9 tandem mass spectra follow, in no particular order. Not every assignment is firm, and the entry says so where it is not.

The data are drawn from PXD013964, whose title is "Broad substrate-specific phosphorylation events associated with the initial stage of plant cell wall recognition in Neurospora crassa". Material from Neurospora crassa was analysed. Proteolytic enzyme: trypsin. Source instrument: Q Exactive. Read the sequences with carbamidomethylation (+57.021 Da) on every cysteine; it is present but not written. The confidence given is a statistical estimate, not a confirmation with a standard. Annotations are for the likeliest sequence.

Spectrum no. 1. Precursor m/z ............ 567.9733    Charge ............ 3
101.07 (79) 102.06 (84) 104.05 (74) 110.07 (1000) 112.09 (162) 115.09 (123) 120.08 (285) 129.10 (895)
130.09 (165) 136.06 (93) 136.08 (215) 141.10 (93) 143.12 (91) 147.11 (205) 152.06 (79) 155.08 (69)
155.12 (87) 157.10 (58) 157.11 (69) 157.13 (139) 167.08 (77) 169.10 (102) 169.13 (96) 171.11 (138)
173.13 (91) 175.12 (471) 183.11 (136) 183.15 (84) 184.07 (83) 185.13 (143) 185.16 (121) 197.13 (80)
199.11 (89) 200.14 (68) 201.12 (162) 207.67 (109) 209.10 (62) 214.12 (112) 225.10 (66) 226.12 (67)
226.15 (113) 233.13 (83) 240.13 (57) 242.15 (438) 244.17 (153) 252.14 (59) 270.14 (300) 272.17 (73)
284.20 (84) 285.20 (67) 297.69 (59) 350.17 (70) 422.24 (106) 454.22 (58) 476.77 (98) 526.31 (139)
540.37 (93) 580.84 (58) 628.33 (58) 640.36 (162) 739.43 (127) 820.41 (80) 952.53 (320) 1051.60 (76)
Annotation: 110.07 immonium H, 175.12 y1, 952.53 y9, 270.14 b3-H3PO4, 640.36 y5, 112.09 immonium R-NH3, 526.31 y4, 739.43 y6, 214.12 int. VGG, 476.77 y9++, 284.20 int. IVA, 1051.60 y10, 157.11 y1-H2O
Candidates, best first:
  SS[Phospho]IVALVGGVVNHLTR	0.55
  S[Phospho]SIVALVGGVVNHLTR	0.35
The doubt is over which residue is modified.

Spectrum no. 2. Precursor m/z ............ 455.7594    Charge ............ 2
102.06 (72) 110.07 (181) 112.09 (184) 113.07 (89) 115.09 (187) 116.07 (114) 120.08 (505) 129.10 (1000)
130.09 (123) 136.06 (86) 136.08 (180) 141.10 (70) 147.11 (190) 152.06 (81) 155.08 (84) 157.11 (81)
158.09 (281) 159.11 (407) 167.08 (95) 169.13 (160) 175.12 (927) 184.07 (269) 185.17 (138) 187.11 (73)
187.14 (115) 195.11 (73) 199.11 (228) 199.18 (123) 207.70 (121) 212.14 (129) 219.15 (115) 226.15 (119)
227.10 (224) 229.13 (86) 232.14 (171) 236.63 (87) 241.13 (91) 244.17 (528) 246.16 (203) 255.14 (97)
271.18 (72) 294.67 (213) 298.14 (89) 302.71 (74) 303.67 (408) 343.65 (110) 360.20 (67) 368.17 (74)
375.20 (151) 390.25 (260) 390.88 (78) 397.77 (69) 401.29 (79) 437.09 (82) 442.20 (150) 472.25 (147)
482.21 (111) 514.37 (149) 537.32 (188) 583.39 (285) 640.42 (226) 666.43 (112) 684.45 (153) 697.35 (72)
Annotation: 175.12 y1, 583.39 y5-H3PO4, 158.09 y1-NH3, 112.09 immonium R-NH3, 684.45 y6-H3PO4, 514.37 y4, 212.14 b2-H2O, 157.11 y1-H2O, 401.29 y3, 271.18 y2-NH3
Candidates, best first:
  KTS[Phospho]LLLR	0.85
  KT[Phospho]SLLLR	0.10
The doubt is over which residue is modified.

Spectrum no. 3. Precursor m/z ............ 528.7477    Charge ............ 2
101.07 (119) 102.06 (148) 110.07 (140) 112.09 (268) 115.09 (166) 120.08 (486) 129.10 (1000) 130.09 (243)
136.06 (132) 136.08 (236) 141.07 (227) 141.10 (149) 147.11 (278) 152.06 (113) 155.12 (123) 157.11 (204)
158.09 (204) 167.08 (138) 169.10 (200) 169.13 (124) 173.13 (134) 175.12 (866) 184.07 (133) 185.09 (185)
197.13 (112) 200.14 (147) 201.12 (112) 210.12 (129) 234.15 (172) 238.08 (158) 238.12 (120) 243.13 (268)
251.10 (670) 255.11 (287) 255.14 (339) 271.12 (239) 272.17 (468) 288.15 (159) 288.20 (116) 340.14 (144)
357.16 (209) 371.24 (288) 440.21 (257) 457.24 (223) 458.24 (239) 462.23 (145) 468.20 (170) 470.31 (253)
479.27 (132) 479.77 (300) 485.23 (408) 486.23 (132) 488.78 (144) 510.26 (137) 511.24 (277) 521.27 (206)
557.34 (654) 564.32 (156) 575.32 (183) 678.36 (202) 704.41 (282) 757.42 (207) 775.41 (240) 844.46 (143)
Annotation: 175.12 y1, 557.34 y5, 120.08 immonium F, 272.17 y2, 255.14 y2-NH3, 371.24 y3, 255.11 b3-H3PO4, 704.41 y6, 112.09 immonium R-NH3, 470.31 y4, 157.11 y1-H2O, 158.09 y1-NH3, 844.46 y8-H3PO4
Candidates, best first:
  NGT[Phospho]FSVVPR	0.99

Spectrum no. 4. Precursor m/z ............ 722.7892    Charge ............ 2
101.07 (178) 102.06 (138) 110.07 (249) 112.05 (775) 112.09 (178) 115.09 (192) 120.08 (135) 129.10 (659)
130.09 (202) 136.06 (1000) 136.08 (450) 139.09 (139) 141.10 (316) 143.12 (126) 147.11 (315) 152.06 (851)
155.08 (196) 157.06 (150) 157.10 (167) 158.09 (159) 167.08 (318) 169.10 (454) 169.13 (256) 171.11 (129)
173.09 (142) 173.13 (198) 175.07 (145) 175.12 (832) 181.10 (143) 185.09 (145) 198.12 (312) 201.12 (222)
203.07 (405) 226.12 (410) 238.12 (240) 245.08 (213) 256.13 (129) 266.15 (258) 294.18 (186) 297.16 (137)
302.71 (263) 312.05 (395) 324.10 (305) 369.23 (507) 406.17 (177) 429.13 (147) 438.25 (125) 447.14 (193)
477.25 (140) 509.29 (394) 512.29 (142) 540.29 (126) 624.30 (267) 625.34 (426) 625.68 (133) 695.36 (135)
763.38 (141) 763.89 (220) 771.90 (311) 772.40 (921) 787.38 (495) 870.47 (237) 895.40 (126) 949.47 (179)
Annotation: 175.12 y1, 369.23 y3, 787.38 y7-H3PO4, 136.08 immonium Y, 203.07 b2, 509.29 y5-H3PO4, 624.30 y6-H3PO4, 447.14 b4, 112.09 immonium R-NH3, 158.09 y1-NH3, 429.13 b4-H2O, 175.07 a2, 102.06 immonium E, 438.25 y4-H3PO4
Candidates, best first:
  SDEDIYDAS[Phospho]PPR	0.90

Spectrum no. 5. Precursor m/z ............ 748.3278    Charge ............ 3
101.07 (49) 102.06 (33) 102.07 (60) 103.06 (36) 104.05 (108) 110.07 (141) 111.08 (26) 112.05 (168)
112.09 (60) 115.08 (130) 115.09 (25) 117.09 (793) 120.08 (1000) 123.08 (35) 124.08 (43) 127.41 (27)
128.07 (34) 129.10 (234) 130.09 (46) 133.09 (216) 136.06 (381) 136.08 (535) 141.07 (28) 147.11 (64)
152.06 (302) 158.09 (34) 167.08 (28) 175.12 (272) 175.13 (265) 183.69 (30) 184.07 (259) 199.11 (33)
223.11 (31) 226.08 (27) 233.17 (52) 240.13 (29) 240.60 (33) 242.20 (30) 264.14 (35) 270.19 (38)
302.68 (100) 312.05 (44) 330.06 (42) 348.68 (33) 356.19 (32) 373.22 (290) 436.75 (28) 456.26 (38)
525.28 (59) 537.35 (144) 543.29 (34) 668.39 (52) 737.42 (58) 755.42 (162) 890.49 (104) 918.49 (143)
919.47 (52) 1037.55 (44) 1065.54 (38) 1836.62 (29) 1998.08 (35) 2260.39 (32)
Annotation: 120.08 immonium F, 136.08 immonium Y, 373.22 y3, 175.12 y1, 755.42 b7, 537.35 b5, 918.49 b8, 104.05 immonium M, 890.49 a8, 112.09 immonium R-NH3, 737.42 b7-H2O, 668.39 b6, 101.07 immonium Q, 270.19 b2, 456.26 y4-H3PO4, 1065.54 b9, 543.29 y5-H3PO4, 158.09 y1-NH3, 199.11 int. PT, 356.19 y3-NH3, 242.20 a2
Candidates, best first:
  RLPGIMSYFNQS[Phospho]GAST[Phospho]PTR	0.80
  RLPGIMSYFNQS[Phospho]GAS[Phospho]TPTR	0.15
The doubt is over which residue is modified.

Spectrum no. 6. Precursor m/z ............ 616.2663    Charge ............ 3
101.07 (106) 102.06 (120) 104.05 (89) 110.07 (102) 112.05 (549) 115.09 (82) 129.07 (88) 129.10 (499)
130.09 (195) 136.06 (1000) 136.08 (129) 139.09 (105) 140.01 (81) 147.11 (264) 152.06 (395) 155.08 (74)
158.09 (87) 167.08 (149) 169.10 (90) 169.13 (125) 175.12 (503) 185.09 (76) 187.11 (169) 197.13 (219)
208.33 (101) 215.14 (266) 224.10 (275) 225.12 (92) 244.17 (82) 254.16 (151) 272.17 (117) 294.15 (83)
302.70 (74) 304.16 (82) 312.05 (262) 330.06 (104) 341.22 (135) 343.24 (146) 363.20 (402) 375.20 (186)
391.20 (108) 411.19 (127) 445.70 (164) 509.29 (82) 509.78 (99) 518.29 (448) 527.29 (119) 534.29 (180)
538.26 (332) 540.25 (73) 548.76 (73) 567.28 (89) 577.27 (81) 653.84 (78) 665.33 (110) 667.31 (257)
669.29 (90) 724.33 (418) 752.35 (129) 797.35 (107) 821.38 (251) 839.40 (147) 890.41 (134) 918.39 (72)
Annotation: 129.10 y1-H2O, 147.11 y1, 821.38 y9-H2O, 130.09 y1-NH3, 534.29 y6, 187.11 y4-NH3++, 839.40 y9, 752.35 y8, 411.19 y9-H2O++, 102.06 immonium E, 665.33 y7, 797.35 b8-H3PO4, 101.07 immonium Q, 669.29 b7-H3PO4, 104.05 immonium M, 540.25 b6-H3PO4
Candidates, best first:
  [Gln->pyro-Glu]-QGSKS[Phospho]SEQLSSMSGGSVK	0.40
  [Gln->pyro-Glu]-QGSKSS[Phospho]EQLSSMSGGSVK	0.35
  [Gln->pyro-Glu]-QGS[Phospho]KSSEQLSSMSGGSVK	0.15
The doubt is over which residue is modified.

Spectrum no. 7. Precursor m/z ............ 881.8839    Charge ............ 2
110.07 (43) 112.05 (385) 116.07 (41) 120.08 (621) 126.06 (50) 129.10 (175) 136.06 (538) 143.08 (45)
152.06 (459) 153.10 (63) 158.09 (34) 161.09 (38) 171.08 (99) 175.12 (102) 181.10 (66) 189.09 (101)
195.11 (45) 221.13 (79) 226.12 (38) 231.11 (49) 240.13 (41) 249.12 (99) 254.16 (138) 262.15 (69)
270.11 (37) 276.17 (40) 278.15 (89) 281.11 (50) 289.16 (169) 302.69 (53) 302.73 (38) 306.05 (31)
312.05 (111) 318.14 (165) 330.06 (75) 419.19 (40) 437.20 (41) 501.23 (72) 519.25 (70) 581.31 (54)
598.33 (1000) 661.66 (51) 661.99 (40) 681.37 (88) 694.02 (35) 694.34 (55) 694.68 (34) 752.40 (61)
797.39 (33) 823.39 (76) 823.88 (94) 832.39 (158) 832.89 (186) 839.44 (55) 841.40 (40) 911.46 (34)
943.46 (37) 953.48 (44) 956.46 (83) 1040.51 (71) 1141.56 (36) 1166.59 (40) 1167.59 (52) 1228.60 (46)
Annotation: 598.33 y5, 120.08 immonium F, 318.14 b3-H2O, 175.12 y1, 189.09 b2, 171.08 b2-H2O, 249.12 int. TF, 681.37 y6-H3PO4, 221.13 int. TF-CO, 1040.51 y10-H3PO4, 752.40 y7-H3PO4, 839.44 y8-H3PO4, 581.31 y5-NH3, 231.11 int. TF-H2O, 1228.60 y12-H3PO4, 195.11 int. PP, 953.48 y9-H3PO4, 437.20 b4, 419.19 b4-H2O, 276.17 y2, 161.09 a2, 226.12 int. PQ, 1141.56 y11-H3PO4, 158.09 y1-NH3
Candidates, best first:
  STFTSTSNSAT[Phospho]PPQTR	0.95

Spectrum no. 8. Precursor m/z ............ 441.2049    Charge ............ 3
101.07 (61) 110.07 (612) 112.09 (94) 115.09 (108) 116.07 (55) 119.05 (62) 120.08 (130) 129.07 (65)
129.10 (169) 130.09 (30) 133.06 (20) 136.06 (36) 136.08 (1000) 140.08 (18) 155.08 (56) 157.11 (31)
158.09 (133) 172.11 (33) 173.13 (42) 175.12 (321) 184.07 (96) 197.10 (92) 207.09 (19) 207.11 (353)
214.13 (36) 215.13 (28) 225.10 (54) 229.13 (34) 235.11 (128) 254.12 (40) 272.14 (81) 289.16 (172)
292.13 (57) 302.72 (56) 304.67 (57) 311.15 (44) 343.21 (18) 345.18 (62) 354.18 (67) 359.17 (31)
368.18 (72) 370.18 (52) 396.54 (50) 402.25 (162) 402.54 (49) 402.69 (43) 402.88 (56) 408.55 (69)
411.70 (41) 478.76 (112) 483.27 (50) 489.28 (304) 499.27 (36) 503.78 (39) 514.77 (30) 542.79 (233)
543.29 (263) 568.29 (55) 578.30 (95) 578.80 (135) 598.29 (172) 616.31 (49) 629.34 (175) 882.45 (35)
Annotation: 110.07 immonium H, 175.12 y1, 489.28 y5, 598.29 b6-H3PO4, 289.16 y3, 402.25 y4, 158.09 y1-NH3, 112.09 immonium R-NH3, 197.10 b2-NH3, 272.14 y3-NH3, 368.18 b7-H3PO4++, 408.55 parent-H3PO4+++, 304.67 y6-H2O++, 370.18 b4-H3PO4, 483.27 b5-H3PO4, 411.70 b8-H3PO4++, 214.13 b2, 157.11 y1-H2O
Candidates, best first:
  GRSS[Phospho]IDHSIGGR	0.60
  GRS[Phospho]SIDHSIGGR	0.40
The doubt is over which residue is modified.

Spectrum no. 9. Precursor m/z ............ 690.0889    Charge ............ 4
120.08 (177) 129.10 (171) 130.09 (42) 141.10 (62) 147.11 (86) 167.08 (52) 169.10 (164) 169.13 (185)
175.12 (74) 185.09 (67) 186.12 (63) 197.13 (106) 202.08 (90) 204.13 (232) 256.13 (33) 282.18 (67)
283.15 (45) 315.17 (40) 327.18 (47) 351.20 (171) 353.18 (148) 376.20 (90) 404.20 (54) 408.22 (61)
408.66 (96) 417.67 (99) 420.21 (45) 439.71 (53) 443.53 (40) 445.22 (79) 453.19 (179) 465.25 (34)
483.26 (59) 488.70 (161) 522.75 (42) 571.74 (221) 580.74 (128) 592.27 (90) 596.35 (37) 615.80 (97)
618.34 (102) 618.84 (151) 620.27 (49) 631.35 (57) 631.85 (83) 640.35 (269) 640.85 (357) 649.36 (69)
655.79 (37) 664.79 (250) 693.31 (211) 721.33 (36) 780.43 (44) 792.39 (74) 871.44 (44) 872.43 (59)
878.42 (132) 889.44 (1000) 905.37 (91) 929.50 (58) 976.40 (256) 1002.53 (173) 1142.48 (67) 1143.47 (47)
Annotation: 889.44 y8, 976.40 b10, 664.79 b14++, 571.74 b12-H2O++, 693.31 y6, 169.13 int. PV-CO, 453.19 b9++, 1002.53 y9, 169.10 int. AP, 488.70 b10++, 353.18 int. APSP, 878.42 b18++, 580.74 b12++, 197.13 int. PV, 417.67 b8++, 615.80 b14-H3PO4++, 408.66 b8-H2O++, 905.37 b9, 376.20 y3, 592.27 y5, 202.08 int. SN, 445.22 y8++, 175.12 y1, 792.39 y7, 1142.48 b12-H2O, 185.09 int. PS, 282.18 int. PAI, 141.10 int. AP-CO, 483.26 int. PAISN, 404.20 b9-H3PO4++, 439.71 b10-H3PO4++, 167.08 int. PS-H2O, 620.27 b13-H2O++, 1143.47 b12-NH3, 283.15 b3-H3PO4, 420.21 b4-H3PO4, 871.44 y8-H2O, 443.53 b14+++, 315.17 int. ISN, 655.79 b14-H2O++, 596.35 int. PAISNI, 721.33 b15++, 256.13 int. APS
Candidates, best first:
  RGS[Phospho]HATSGAAPSPAISNILPVTSESNR	0.80
  RGSHATS[Phospho]GAAPSPAISNILPVTSESNR	0.10
  RGSHAT[Phospho]SGAAPSPAISNILPVTSESNR	0.10
The doubt is over which residue is modified.